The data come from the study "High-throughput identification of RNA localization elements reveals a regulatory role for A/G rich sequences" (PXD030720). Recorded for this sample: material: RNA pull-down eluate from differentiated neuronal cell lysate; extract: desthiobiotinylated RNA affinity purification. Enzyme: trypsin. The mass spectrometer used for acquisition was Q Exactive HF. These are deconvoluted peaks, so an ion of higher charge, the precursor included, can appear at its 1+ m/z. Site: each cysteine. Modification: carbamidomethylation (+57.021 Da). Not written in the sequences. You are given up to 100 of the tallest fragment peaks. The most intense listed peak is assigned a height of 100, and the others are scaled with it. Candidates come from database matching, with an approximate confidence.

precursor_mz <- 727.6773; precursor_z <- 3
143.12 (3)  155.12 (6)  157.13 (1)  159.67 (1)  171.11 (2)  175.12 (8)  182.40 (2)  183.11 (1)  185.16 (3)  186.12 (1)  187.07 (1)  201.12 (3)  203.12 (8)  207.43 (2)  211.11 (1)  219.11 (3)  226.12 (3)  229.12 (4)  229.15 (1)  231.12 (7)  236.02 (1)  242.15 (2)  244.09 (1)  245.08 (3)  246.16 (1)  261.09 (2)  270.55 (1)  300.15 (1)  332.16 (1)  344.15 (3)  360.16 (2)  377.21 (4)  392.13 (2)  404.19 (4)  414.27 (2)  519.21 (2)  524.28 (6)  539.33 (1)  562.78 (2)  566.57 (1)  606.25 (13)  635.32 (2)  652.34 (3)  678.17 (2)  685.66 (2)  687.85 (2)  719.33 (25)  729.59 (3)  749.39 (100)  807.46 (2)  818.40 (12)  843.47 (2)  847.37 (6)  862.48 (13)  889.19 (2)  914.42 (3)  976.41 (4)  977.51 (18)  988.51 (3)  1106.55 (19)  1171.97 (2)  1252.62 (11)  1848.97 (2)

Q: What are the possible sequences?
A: {"VMEMADGIEVEDLPQFTTR": "99%"}

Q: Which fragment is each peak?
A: GI-CO internal = 143.12 | GI internal = 171.11 | y1 = 175.12 | AD internal = 187.07 | EV-CO internal = 201.12 | a2 = 203.12 | EV-H2O internal = 211.11 | PQ internal = 226.12 | EV internal = 229.12 | b2 = 231.12 | ADG internal = 244.09 | ED internal = 245.08 | ME internal = 261.09 | GIE internal = 300.15 | a3 = 332.16 | VED internal = 344.15 | b3 = 360.16 | y3 = 377.21 | MEM internal = 392.13 | y4 = 524.28 | y5-NH3 = 635.32 | y5 = 652.34 | y6 = 749.39 | b8 = 847.37 | y7 = 862.48 | b9 = 976.41 | y8 = 977.51 | y9 = 1106.55